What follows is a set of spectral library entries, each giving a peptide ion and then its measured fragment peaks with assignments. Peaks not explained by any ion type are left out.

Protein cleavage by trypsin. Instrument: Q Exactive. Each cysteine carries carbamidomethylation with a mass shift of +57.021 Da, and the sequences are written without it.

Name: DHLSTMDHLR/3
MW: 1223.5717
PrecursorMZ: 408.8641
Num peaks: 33
104.053 30 imm M
110.071 87 imm H
158.092 8 y1-NH3+
161.092 7 int(ST-CO)
173.128 11 int(LS-CO)
175.119 43 y1+
183.113 8 int(LS-H2O)
189.088 6 int(ST)
201.123 8 int(LS)
213.134 24 y3++
223.155 8 int(HL-CO)
225.098 31 a2+
235.082 19 b2-H2O+
251.150 12 int(HL)
253.093 100 b2+
270.648 6 y4++
288.202 36 y2+
336.168 6 y5++
348.165 9 b3-H2O+
366.176 25 b3+
370.521 8 y9+++
377.687 5 y6-H2O++
386.692 9 y6++
425.261 59 y3+
430.208 10 y7++
435.199 9 b4-H2O+
453.208 5 b4+
536.247 8 b5-H2O+
540.288 45 y4+
671.329 24 y5+
772.375 13 y6+
841.395 5 y7-H2O+
859.407 17 y7+
How sure: very strong

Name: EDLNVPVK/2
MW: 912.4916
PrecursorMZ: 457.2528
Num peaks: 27
102.055 11 a1+
129.102 18 y1-H2O+
130.086 21 y1-NH3+
147.112 45 y1+
169.133 26 int(VP-CO)
186.123 7 int(NV-CO)
197.128 26 int(VP)
201.122 9 int(DL-CO)
214.118 4 int(NV)
217.081 7 a2+
227.066 13 b2-H2O+
228.133 19 int(LN)
229.117 3 int(DL)
245.076 10 b2+
246.180 14 y2+
325.222 3 y3-H2O+
340.149 10 b3-H2O+
343.162 4 int(DLN)
343.233 100 y3+
442.302 21 y4+
454.192 8 b4-H2O+
539.318 12 y5-NH3+
553.258 7 b5-H2O+
556.344 23 y5+
652.396 3 y6-NH3+
669.429 12 y6+
784.454 5 y7+
How sure: very strong

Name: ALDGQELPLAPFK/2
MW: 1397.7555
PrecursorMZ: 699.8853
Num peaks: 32
101.072 7 imm Q
120.081 31 imm F
129.102 13 y1-H2O+
130.086 10 y1-NH3+
147.113 22 y1+
157.133 75 a2+
169.097 5 int(AP)
173.056 5 int(DG)
183.149 5 int(LP-CO)
185.128 34 b2+
186.087 12 int(GQ)
211.144 9 int(LP)
217.133 25 int(PF-CO)
229.118 10 int(LD)
245.128 20 int(PF)
282.182 14 int(PLA)
294.181 16 y2+
300.156 10 b3+
301.114 14 int(DGQ)
315.130 5 int(GQE)
373.223 16 y3-H2O+
391.234 100 y3+
430.156 11 int(DGQE)
462.270 24 y4+
672.408 74 y6+
785.488 20 y7+
824.416 7 b8+
897.501 5 y8-NH3+
914.533 20 y8+
1099.604 10 y10+
1197.623 4 y11-NH3+
1214.639 19 y11+
How sure: very strong

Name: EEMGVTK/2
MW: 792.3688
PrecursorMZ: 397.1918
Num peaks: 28
101.108 4 imm K
102.055 19 a1+
104.053 83 imm M
129.102 57 y1-H2O+
130.086 26 y1-NH3+
147.113 44 y1+
157.097 9 int(GV)
189.069 10 int(MG)
201.124 7 int(VT)
230.149 27 y2-H2O+
231.097 21 a2+
231.132 3 y2-NH3+
240.134 3 int(GVT-H2O)
241.081 23 b2-H2O+
248.160 100 y2+
258.145 8 int(GVT)
259.092 8 b2+
268.148 4 y5++
288.137 8 int(MGV)
347.229 12 y3+
372.122 20 b3-H2O+
386.237 4 y4-H2O+
389.188 6 int(MGVT)
404.250 94 y4+
429.142 10 b4-H2O+
535.290 45 y5+
646.317 4 y6-H2O+
664.338 3 y6+
How sure: very strong